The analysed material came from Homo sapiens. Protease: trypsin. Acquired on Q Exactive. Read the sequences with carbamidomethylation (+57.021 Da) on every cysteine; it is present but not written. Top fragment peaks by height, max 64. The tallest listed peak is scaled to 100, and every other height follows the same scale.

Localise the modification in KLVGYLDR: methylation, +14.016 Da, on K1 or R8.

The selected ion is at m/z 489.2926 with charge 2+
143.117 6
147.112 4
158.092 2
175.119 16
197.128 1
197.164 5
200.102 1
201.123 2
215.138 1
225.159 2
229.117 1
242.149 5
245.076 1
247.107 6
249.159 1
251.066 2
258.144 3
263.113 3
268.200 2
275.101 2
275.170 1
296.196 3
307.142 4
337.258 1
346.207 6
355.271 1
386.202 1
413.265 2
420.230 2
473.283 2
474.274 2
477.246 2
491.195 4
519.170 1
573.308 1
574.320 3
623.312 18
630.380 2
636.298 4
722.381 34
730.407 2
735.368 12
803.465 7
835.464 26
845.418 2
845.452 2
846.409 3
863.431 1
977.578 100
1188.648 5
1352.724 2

K1 is the site: K[Methyl]LVGYLDR. Judged by y5 at 623.312, y6 at 722.381 and y7 at 835.464, the fit is to K1 and not to R8.

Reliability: high, 90%
Matched peaks: 158.092 y1-NH3, 175.119 y1, 337.258 b3-H2O, 355.271 b3, 386.202 y3-NH3, 623.312 y5, 722.381 y6, 803.465 b7, 835.464 y7, 977.578 precursor